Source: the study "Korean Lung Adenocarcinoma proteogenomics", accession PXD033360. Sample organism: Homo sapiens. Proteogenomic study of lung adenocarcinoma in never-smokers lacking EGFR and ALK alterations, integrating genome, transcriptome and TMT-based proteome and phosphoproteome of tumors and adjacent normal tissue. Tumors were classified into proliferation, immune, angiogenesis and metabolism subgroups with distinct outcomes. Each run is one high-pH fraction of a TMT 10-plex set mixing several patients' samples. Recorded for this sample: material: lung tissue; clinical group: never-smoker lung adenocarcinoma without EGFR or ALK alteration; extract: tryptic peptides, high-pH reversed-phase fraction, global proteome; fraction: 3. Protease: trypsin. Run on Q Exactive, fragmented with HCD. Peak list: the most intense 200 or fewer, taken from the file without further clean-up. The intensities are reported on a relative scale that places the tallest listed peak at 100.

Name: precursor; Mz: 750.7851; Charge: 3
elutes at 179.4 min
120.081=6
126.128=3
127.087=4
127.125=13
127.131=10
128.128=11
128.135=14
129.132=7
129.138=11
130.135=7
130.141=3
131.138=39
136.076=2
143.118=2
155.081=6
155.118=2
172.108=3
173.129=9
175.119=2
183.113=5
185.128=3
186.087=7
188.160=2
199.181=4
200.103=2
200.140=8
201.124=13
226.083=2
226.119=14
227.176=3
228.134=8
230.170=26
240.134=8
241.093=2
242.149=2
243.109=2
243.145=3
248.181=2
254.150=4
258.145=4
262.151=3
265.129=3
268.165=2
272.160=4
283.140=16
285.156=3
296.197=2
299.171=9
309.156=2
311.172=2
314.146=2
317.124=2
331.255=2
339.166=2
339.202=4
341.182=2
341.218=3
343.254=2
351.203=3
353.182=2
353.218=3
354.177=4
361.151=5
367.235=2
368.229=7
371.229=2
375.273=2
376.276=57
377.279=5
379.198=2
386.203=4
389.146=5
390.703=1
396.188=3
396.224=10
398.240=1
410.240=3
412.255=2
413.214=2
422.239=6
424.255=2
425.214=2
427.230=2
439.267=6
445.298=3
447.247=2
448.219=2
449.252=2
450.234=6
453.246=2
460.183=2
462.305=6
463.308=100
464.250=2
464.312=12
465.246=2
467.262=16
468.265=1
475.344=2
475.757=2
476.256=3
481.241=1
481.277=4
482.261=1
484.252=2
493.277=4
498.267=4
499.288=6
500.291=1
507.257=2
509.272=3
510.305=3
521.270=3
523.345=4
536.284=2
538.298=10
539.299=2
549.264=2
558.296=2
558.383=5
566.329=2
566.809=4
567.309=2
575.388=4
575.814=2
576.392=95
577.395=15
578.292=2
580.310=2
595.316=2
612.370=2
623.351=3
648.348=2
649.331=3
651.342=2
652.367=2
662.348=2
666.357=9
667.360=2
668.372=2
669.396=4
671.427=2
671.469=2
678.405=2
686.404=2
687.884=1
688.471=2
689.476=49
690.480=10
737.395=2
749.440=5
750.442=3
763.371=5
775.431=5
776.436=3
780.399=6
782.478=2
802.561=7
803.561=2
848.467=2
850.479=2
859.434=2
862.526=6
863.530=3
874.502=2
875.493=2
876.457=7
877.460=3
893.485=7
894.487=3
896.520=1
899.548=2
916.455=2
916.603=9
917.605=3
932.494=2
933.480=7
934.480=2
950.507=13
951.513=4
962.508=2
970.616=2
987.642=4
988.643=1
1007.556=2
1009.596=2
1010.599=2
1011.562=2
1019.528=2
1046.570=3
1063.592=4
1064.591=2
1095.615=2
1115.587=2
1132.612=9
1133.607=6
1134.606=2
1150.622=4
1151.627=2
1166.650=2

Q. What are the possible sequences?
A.
1. GPQLAAQNLGISLANLLLSK(+229.16): confident

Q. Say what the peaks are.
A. reporter ion (126.13); reporter ion (127.13); reporter ion (127.13); reporter ion (128.13); reporter ion (128.14); reporter ion (129.13); reporter ion (129.14); reporter ion (130.14); reporter ion (130.14); reporter ion (131.14); b2 (155.08); internal-AQ-CO (172.11); internal-IS-CO (173.13); internal-IS-H2O (183.11); internal-LA (185.13); internal-AN (186.09); internal-LL-CO (199.18); internal-AQ (200.10); internal-NL-CO (200.14); internal-IS (201.12); internal-PQ (226.12); internal-LL (227.18); internal-NL (228.13); whole tag (230.17); internal-GIS-H2O (240.13); internal-QL (242.15); internal-QN (243.11); internal-SLA-H2O (254.15); internal-GIS (258.15); b3-H2O (265.13); internal-SLA (272.16); b3 (283.14); internal-NLG (285.16); internal-LAN (299.17); internal-AQN (314.15); internal-PQL (339.20); internal-NLL (341.22); a4 (368.23); internal-LGIS (371.23); y1 (376.28); y1+i (377.28); b4-NH3 (379.20); internal-SLAN (386.20); b4 (396.22); internal-NLGI (398.24); internal-PQLA (410.24); internal-LANL (412.26); internal-QNLG (413.21); internal-AQNL (427.23); a5 (439.27); y2-H2O (445.30); b5-H2O (449.25); b5-NH3 (450.23); y2 (463.31); y2+i (464.31); b5 (467.26); b5+i (468.27); internal-PQLAA (481.28); a6 (510.31); b6-NH3 (521.27); b6 (538.30); b6+i (539.30); y3-H2O (558.38); y3 (576.39); y3+i (577.40); b7-H2O (648.35); b7-NH3 (649.33); b7 (666.36); b7+i (667.36); y4-H2O (671.47); y4 (689.48); y4+i (690.48); b8-NH3 (763.37); b8 (780.40); y5 (802.56); y5+i (803.56); b9-NH3 (876.46); b9-NH3+i (877.46); b9 (893.49); b9+i (894.49); y6 (916.60); y6+i (917.61); b10-H2O (932.49); b10-NH3 (933.48); b10-NH3+i (934.48); b10 (950.51); b10+i (951.51); y7-NH3 (970.62); y7 (987.64); y7+i (988.64); b11-NH3 (1046.57); b11 (1063.59); b11+i (1064.59); b12-H2O (1132.61); b12-H2O+i (1133.61); b12-H2O+2i (1134.61); b12 (1150.62); b12+i (1151.63)

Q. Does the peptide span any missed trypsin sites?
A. None present.

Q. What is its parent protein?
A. Porphobilinogen deaminase (HMBS, P08397), residues 326 to 345.

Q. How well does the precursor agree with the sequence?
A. The calculated m/z comes out at 750.7843, for an error of +1.1 ppm.

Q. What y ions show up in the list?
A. y1, y2, y3, y4, y5, y6 and y7.